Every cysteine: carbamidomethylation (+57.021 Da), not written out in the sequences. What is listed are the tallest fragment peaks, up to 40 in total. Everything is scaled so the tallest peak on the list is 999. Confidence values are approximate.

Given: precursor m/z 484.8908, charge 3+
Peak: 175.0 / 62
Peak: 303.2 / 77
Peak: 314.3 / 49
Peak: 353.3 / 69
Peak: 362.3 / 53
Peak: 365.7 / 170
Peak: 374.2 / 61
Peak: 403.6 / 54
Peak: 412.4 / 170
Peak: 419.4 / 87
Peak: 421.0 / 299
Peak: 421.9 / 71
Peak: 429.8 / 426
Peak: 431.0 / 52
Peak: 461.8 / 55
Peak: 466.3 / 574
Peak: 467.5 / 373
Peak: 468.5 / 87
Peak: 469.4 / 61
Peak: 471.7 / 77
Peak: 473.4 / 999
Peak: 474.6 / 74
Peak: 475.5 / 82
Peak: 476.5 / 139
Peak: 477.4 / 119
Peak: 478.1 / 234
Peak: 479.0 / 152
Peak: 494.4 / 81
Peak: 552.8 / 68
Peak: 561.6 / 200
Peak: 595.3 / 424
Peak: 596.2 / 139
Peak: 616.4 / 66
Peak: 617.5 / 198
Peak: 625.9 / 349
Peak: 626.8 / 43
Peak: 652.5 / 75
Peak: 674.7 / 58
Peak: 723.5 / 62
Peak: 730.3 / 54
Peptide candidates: {"DSERQNQEYQR": 0.99}
PTMs: none
Backbone bonds with an ion: 7 of 10
Protein match: Keratin, type I cytoskeletal 19 (KRT19, P08727)
Taxon: Homo sapiens
Precursor neutral mass: 1451.651 Da
Peptide ends: one end was not made by the enzyme
Fragment matches:
Peak: 175.0 / 62 <?>
Peak: 303.2 / 77 <y2>
Peak: 314.3 / 49 <?>
Peak: 353.3 / 69 <?>
Peak: 362.3 / 53 <y5 2+>
Peak: 365.7 / 170 <b6 2+>
Peak: 374.2 / 61 <?>
Peak: 403.6 / 54 <?>
Peak: 412.4 / 170 <?>
Peak: 419.4 / 87 <y6 2+>
Peak: 421.0 / 299 <b7-H2O 2+>
Peak: 421.9 / 71 <?>
Peak: 429.8 / 426 <b7 2+>
Peak: 431.0 / 52 <?>
Peak: 461.8 / 55 <?>
Peak: 466.3 / 574 <y3>
Peak: 467.5 / 373 <?>
Peak: 468.5 / 87 <?>
Peak: 469.4 / 61 <?>
Peak: 471.7 / 77 <?>
Peak: 473.4 / 999 <?>
Peak: 474.6 / 74 <?>
Peak: 475.5 / 82 <?>
Peak: 476.5 / 139 <?>
Peak: 477.4 / 119 <?>
Peak: 478.1 / 234 <?>
Peak: 479.0 / 152 <?>
Peak: 494.4 / 81 <b8 2+>
Peak: 552.8 / 68 <?>
Peak: 561.6 / 200 <y8 2+>
Peak: 595.3 / 424 <y4>
Peak: 596.2 / 139 <y4 M+1>
Peak: 616.4 / 66 <b5>
Peak: 617.5 / 198 <?>
Peak: 625.9 / 349 <y9 2+>
Peak: 626.8 / 43 <?>
Peak: 652.5 / 75 <?>
Peak: 674.7 / 58 <?>
Peak: 723.5 / 62 <y5>
Peak: 730.3 / 54 <b6>

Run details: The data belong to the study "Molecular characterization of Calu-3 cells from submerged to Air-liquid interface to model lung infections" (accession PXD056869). Organism: Homo sapiens. Experimental condition: strain: Calu-3; material: lung epithelial cells. The digesting enzyme was trypsin. Spectra from LTQ Orbitrap Velos, fragmentation method CID. Fragment m/z values are accurate only to about 0.5.